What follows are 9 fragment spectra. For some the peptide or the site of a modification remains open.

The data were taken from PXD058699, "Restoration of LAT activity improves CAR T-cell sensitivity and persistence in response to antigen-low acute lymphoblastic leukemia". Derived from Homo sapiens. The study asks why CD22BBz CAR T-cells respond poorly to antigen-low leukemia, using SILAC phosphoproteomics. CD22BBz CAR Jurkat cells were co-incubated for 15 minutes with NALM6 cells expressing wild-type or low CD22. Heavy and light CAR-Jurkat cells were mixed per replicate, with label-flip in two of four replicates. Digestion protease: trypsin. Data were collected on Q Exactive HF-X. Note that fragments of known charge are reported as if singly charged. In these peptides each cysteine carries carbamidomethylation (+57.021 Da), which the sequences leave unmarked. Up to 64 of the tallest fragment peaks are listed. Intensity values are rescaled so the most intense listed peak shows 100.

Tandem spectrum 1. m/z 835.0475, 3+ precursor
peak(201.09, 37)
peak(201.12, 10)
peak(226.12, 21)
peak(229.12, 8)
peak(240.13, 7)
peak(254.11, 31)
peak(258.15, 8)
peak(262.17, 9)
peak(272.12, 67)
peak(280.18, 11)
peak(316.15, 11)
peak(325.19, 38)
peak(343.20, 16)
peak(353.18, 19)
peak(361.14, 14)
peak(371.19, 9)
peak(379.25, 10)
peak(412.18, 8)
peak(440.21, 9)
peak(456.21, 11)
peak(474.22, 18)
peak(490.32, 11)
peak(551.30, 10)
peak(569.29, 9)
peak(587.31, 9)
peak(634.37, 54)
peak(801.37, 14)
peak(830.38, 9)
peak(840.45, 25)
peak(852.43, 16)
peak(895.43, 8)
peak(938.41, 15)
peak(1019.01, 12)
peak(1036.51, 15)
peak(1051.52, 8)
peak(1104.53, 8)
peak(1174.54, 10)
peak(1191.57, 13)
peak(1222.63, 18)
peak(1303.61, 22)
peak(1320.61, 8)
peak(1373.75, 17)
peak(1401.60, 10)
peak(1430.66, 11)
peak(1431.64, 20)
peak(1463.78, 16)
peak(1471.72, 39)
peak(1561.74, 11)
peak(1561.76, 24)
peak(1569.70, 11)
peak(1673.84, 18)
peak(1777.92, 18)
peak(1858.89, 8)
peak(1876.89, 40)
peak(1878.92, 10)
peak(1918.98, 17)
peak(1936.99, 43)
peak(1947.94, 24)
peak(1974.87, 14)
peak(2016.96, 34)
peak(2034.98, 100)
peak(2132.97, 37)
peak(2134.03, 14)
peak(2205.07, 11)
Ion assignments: 201.09 = b2 | 201.12 = internal-TV | 229.12 = internal-DI | 240.13 = internal-AVS-H2O | 254.11 = b3-H2O | 258.15 = internal-AVS | 262.17 = y2-H2O | 272.12 = b3 | 280.18 = y2 | 316.15 = internal-SDI | 343.20 = a4 | 353.18 = b4-H2O | 361.14 = internal-SASD | 371.19 = b4 | 379.25 = y3 | 440.21 = b5-H2O | 634.37 = y6 | 801.37 = y7 | 830.38 = y14++ | 840.45 = y8-H3PO4 | 895.43 = y16-H3PO4++ | 1051.52 = y9 | 1104.53 = y10-H2O | 1191.57 = y11-H3PO4 | 1320.61 = y12-H3PO4 | 1561.76 = y14-H3PO4 | 1876.89 = y17-H3PO4 | 1947.94 = y18-H3PO4 | 1974.87 = y17 | 2034.98 = y19-H3PO4 | 2132.97 = y19 | 2134.03 = y20-H3PO4 | 2205.07 = y21-H3PO4
Likeliest peptide: EAAVSASDILQES[+79.9663]AIHS[+79.9663]PGTVEK[+4.0251]
Assignment confidence: 0.99
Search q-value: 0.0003

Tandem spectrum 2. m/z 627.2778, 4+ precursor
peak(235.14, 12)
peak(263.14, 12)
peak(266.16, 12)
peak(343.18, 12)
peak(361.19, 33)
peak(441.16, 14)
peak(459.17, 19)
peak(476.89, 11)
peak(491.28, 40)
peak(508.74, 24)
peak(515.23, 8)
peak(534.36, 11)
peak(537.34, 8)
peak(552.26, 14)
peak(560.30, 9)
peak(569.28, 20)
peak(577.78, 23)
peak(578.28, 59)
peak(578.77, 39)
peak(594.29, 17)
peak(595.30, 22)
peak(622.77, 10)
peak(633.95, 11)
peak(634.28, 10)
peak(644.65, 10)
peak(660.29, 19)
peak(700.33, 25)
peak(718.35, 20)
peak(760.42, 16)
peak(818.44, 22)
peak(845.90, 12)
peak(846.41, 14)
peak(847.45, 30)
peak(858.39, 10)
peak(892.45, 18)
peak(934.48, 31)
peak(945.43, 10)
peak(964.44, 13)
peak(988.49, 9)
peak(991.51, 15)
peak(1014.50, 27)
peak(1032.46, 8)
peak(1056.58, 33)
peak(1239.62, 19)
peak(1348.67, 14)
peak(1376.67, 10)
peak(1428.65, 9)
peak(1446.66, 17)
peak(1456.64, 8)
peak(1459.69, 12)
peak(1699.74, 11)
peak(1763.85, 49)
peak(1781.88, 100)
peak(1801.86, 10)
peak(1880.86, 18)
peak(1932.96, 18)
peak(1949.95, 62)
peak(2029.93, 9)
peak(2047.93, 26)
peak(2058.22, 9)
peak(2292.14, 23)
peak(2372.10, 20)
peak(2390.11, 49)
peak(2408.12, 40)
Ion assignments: 266.16 = y2 | 361.19 = b3-H3PO4 | 441.16 = b3-H2O | 459.17 = b3 | 491.28 = y4 | 560.30 = y5-H3PO4 | 622.77 = prec-H2O++++ | 660.29 = b10-H2O++ | 700.33 = b5-H2O | 718.35 = b5 | 760.42 = y7-H3PO4 | 845.90 = y15-H3PO4++ | 847.45 = y8-H3PO4 | 858.39 = y7 | 934.48 = y9-H3PO4 | 945.43 = y8 | 1032.46 = y9 | 1239.62 = b10-H3PO4 | 1376.67 = b11-H3PO4 | 1456.64 = b11-H2O | 1949.95 = y17-H3PO4 | 2029.93 = y17-H2O | 2047.93 = y17
Likeliest peptide: ER[+6.0201]S[+79.9663]PR[+6.0201]PQSFCHSSSIS[+79.9663]PQDK[+4.0251]
Assignment confidence: 0.80
Next best: ER[+6.0201]S[+79.9663]PR[+6.0201]PQSFCHSSS[+79.9663]ISPQDK[+4.0251], 0.10

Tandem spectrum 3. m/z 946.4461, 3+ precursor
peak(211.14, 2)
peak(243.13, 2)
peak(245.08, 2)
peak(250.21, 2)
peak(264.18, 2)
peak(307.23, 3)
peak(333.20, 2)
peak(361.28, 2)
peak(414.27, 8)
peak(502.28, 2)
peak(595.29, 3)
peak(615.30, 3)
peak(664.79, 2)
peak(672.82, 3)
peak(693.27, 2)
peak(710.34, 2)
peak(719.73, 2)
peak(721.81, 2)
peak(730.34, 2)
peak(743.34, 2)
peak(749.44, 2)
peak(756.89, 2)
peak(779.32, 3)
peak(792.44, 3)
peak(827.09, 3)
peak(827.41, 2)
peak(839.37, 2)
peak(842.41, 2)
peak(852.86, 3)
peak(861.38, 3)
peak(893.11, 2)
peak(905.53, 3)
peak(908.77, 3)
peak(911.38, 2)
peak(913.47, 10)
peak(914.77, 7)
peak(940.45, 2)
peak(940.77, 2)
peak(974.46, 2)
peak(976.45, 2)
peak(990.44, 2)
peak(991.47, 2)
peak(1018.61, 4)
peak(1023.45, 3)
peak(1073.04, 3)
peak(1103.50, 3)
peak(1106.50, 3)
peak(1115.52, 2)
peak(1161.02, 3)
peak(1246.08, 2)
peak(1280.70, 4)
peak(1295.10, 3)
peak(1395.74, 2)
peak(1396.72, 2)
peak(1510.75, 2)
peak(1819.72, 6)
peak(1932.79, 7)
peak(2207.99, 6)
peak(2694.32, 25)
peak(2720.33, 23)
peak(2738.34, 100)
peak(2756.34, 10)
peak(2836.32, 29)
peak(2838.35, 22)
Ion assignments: 250.21 = y2 | 264.18 = b2 | 307.23 = y3 | 333.20 = b3-H3PO4 | 595.29 = b5-H3PO4 | 615.30 = b10-H3PO4++ | 672.82 = b11-H3PO4++ | 693.27 = b5 | 721.81 = b11++ | 730.34 = b12-H3PO4++ | 779.32 = b12++ | 792.44 = y7 | 852.86 = b13++ | 861.38 = b14-H3PO4++ | 905.53 = y8 | 940.45 = prec-H2O+++ | 940.77 = prec-NH3+++ | 974.46 = b16-H3PO4++ | 1018.61 = y9 | 1023.45 = b16++ | 1073.04 = y18++ | 1103.50 = b18-H3PO4++ | 1280.70 = y11 | 1295.10 = b22-H3PO4++ | 1395.74 = y12 | 1510.75 = y13 | 1819.72 = b14 | 1932.79 = b15
Likeliest peptide: R[+6.0201]TS[+79.9663]FDDR[+6.0201]LEDDDFDLIEENLGVK[+4.0251]
Assignment confidence: 0.90
Next best: R[+6.0201]T[+79.9663]SFDDR[+6.0201]LEDDDFDLIEENLGVK[+4.0251], 0.10
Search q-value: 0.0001

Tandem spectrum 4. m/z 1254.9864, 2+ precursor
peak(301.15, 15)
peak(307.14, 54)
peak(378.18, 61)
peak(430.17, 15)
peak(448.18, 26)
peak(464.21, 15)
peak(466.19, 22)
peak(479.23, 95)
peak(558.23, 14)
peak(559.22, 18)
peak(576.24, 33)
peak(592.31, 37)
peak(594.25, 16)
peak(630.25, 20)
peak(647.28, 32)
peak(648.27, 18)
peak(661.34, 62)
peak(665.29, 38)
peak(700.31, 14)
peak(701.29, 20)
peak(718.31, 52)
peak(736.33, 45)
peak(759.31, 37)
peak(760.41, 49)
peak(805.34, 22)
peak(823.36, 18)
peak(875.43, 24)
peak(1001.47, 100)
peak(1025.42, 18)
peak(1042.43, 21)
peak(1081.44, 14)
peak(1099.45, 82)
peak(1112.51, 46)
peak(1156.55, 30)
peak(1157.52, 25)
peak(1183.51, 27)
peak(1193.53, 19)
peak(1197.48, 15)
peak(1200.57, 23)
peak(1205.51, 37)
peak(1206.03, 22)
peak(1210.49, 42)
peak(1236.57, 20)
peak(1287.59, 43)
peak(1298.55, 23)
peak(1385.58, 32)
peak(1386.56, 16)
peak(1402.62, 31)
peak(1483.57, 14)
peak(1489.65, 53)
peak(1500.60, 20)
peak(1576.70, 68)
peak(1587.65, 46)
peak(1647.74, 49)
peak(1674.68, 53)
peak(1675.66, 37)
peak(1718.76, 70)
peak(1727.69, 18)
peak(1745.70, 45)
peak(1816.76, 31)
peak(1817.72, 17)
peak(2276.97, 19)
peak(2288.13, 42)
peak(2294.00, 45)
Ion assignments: 301.15 = internal-TQA | 307.14 = y2 | 378.18 = y3 | 448.18 = b5-H2O | 466.19 = b5 | 479.23 = y4 | 576.24 = b6-H2O | 592.31 = y5 | 594.25 = b6 | 647.28 = b7-H2O | 648.27 = b7-NH3 | 661.34 = y6-H3PO4 | 665.29 = b7 | 718.31 = b8-H2O | 736.33 = b8 | 759.31 = y6 | 760.41 = y7-H3PO4 | 805.34 = b9-H2O | 823.36 = b9 | 875.43 = y8-H3PO4 | 1025.42 = b11 | 1042.43 = y9-H3PO4 | 1099.45 = y10-H3PO4 | 1197.48 = y22++ | 1205.51 = prec-H3PO4++ | 1298.55 = y12-H3PO4 | 1385.58 = y13-H3PO4 | 1483.57 = y13 | 1500.60 = y14-H3PO4 | 1587.65 = y15-H3PO4 | 1674.68 = y16-H3PO4 | 1745.70 = y17-H3PO4 | 1816.76 = y18-H3PO4
Likeliest peptide: GGSYTQAASSDSAQGS[+79.9663]DVS[+79.9663]LTACK as its M+1 isotope
Assignment confidence: 0.99

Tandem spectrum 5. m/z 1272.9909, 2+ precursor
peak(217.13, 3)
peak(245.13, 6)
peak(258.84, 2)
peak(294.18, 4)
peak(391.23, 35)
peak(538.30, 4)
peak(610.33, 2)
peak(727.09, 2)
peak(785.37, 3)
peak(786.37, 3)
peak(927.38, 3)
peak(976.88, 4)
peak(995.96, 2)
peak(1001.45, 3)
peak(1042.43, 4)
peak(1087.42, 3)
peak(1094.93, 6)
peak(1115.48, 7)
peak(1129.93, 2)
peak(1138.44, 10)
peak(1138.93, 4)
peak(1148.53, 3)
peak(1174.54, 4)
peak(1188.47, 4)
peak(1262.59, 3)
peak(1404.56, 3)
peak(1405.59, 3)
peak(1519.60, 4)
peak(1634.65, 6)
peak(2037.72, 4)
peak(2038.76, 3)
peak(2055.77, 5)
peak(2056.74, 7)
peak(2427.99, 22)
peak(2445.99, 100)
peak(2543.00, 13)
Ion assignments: 294.18 = y2 | 391.23 = y3 | 538.30 = y4 | 785.37 = y6 | 786.37 = y6 iso1 | 927.38 = b9-H3PO4 | 1001.45 = y8 | 1042.43 = b10-H3PO4 | 1094.93 = y19-H3PO4++ | 1115.48 = y9 | 1138.44 = y20-H3PO4++ | 1404.56 = y12 | 1519.60 = y13 | 1634.65 = y14 | 2055.77 = b19-H3PO4
Likeliest peptide: AVSGYQS[+79.9663]HDDSSDNSECSFPFK as its M+1 isotope
Assignment confidence: 0.85
Next best: AVS[+79.9663]GYQSHDDSSDNSECSFPFK as its M+1 isotope, 0.15

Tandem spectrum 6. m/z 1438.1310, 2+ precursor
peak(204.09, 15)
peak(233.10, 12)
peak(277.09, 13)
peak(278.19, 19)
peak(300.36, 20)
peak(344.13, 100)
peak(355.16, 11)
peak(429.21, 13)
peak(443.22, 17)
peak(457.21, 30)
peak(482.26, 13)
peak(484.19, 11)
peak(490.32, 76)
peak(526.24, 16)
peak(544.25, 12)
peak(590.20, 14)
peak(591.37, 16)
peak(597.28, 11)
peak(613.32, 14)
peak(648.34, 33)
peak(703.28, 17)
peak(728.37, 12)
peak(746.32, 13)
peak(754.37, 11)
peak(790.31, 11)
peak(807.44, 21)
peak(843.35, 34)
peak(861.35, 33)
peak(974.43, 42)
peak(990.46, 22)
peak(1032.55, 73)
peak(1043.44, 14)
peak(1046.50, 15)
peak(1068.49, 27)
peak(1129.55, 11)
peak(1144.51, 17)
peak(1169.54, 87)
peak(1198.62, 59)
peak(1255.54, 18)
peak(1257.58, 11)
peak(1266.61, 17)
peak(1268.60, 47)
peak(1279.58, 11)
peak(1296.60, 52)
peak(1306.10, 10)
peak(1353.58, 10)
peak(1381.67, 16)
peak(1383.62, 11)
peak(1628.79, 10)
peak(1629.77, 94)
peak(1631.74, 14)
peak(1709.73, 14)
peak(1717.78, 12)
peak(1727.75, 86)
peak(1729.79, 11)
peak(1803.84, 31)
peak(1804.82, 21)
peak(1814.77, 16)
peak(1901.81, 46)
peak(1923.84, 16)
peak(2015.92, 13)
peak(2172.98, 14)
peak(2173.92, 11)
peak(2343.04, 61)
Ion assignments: 344.13 = b3 | 457.21 = internal-PMDI | 490.32 = y4 | 590.20 = b5 | 591.37 = y5 | 703.28 = b6 | 790.31 = b7 | 807.44 = y7 | 843.35 = b8-H2O | 861.35 = b8 | 974.43 = b9 | 1032.55 = y9 | 1043.44 = b10-H2O | 1198.62 = y11-H3PO4 | 1257.58 = y23-H2O++ | 1279.58 = y11-NH3 | 1296.60 = y11 | 1306.10 = y24-H2O++ | 1383.62 = y12 | 1629.77 = y15-H3PO4 | 1709.73 = y15-H2O | 1727.75 = y15 | 1803.84 = y17-H3PO4 | 1814.77 = y16 | 1901.81 = y17 | 2172.98 = y20
Likeliest peptide: DMPMDISALSSPSCSPS[+79.9663]PQSETPLEK[+4.0251]
Assignment confidence: 0.90
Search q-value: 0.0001

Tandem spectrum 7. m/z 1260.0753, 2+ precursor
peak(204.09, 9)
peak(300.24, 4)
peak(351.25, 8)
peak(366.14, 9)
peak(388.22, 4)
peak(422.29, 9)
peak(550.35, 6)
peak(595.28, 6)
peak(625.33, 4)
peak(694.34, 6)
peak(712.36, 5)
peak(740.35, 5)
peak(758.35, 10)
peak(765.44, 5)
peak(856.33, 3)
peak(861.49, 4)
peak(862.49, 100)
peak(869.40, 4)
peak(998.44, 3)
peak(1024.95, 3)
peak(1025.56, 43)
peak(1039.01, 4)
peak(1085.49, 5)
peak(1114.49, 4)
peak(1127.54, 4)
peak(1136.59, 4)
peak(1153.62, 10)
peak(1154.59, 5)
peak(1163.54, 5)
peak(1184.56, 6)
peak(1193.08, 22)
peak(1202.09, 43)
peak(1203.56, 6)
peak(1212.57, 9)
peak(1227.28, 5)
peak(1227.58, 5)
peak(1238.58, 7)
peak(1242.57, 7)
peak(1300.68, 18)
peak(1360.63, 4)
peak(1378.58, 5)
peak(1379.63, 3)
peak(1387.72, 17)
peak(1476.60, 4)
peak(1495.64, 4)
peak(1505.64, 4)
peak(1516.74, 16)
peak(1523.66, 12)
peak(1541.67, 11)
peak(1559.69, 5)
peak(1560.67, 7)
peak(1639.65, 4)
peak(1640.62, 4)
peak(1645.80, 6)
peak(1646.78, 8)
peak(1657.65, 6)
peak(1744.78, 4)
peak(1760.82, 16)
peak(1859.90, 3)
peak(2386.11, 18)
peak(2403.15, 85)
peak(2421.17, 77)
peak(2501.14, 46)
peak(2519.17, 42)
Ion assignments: 351.25 = y3 | 388.22 = b4-H3PO4 | 422.29 = y4 | 550.35 = y5 | 765.44 = y7 | 862.49 = y8 | 1025.56 = y9 | 1136.59 = y10-NH3 | 1153.62 = y10 | 1300.68 = y11 | 1387.72 = y12 | 1476.60 = b13-H2O | 1559.69 = b14-H3PO4 | 1639.65 = b14-H2O | 1640.62 = b14-NH3 | 1645.80 = y14 | 1657.65 = b14 | 1760.82 = y15 | 1859.90 = y16
Likeliest peptide: EK[+4.0251]GS[+79.9663]SSVDEESFQYPSQQATVK[+4.0251]
Assignment confidence: 0.50
Next best: EK[+4.0251]GSS[+79.9663]SVDEESFQYPSQQATVK[+4.0251], 0.30; EK[+4.0251]GSSS[+79.9663]VDEESFQYPSQQATVK[+4.0251], 0.20

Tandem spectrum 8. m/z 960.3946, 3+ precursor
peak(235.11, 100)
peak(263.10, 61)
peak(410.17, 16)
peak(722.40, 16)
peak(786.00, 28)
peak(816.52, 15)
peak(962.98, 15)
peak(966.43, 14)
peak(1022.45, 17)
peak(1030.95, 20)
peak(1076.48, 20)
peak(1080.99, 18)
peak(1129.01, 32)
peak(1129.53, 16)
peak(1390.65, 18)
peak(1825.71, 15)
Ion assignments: 235.11 = a2 | 263.10 = b2 | 410.17 = b3 | 966.43 = y17-H3PO4++ | 1030.95 = y18-H3PO4++ | 1076.48 = y9 | 1129.01 = y20-H3PO4++ | 1390.65 = y12
Likeliest peptide: DFFDPVES[+79.9663]DEDITNVHDDELDSNK[+4.0251]
Assignment confidence: 0.85
Next best: DFFDPVESDEDIT[+79.9663]NVHDDELDSNK[+4.0251], 0.05
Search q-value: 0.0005

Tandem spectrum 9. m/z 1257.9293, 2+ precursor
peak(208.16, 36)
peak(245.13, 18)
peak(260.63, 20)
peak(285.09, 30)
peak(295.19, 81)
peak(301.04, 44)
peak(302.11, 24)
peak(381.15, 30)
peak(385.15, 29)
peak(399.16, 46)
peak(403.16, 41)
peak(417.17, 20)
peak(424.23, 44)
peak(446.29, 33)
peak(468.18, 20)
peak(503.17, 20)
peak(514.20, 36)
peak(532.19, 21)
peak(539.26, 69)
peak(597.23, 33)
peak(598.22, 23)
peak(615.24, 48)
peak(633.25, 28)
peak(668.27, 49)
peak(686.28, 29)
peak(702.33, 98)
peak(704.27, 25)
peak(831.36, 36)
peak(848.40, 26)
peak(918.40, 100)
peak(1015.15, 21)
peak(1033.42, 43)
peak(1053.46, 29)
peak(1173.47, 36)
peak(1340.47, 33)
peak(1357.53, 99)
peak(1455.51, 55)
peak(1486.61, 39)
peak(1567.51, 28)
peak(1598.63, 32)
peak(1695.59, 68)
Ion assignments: 208.16 = y2 | 295.19 = y3 | 302.11 = internal-WD | 385.15 = internal-TWD-H2O | 399.16 = b3-H2O | 403.16 = internal-TWD | 417.17 = b3 | 424.23 = y4 | 514.20 = b4-H2O | 539.26 = y5 | 615.24 = b5-H2O | 633.25 = b5 | 686.28 = b6-H2O | 702.33 = y6 | 831.36 = y7 | 918.40 = y8 | 1033.42 = y9 | 1173.47 = y11-H3PO4 | 1340.47 = y12-H3PO4 | 1455.51 = y13-H3PO4
Likeliest peptide: ETWDTAEEDS[+79.9663]GT[+79.9663]DSEYDESGK[+4.0251]
Assignment confidence: 0.99
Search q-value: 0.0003